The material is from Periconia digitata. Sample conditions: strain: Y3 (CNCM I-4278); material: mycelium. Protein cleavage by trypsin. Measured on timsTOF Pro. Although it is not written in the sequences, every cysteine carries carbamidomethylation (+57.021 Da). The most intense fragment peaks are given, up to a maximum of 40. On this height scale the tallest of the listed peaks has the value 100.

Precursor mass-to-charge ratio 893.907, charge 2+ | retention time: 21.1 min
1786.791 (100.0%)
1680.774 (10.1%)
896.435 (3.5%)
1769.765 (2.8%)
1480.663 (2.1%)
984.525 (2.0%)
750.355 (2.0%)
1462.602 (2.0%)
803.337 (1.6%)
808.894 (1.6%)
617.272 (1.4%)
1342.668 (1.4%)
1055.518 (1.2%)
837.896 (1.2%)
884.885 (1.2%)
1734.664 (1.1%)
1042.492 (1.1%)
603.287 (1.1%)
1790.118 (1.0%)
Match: KGTEFSLYEDEPEDK, tentative
Observed mass: 1785.799 Da
Assignments: [(617.272, "y5"), (884.885, "prec-H2O(2+)"), (1055.518, "b9"), (1786.791, "prec")]